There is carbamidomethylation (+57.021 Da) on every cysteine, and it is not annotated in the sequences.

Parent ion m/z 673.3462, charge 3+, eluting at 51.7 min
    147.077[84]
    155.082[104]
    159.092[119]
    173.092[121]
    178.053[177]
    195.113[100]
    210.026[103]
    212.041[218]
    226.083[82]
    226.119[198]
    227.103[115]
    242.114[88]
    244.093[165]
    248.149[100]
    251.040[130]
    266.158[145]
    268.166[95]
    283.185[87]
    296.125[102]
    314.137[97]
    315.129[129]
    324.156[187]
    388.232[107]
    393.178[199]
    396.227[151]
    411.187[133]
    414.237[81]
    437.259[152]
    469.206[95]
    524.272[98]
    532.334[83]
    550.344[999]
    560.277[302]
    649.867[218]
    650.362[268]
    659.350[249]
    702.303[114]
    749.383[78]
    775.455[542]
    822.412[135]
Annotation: y2 at 283.185 | y5 at 550.344 | y7 at 775.455 | y7^2 at 388.232 | y12^2 at 649.867 | y2-NH3 at 266.158 | b3-H2O at 244.093 | b4-H2O at 315.129 | b8-H2O at 702.303 | a2 at 147.077 | int. PGL at 268.166 | int. PES-H2O at 296.125 | int. PES at 314.137 | int. PPE at 324.156 | int. QPGL at 396.227 | int. PPES at 411.187 | int. PPESL at 524.272
Candidates:
1) SSSATASQPPESLPQPGLQK[Label:13C(6)15N(2)] (toss-up)

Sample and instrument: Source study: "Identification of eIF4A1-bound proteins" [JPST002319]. Biological source: Homo sapiens. Conditions of this sample: strain: HEK293; material: cells; extract: streptavidin pulldown; silac mix: light naive cells vs heavy SBP-tagged eIF4A1-expressing cells. The sample was digested using trypsin. The peptides were measured on Q Exactive.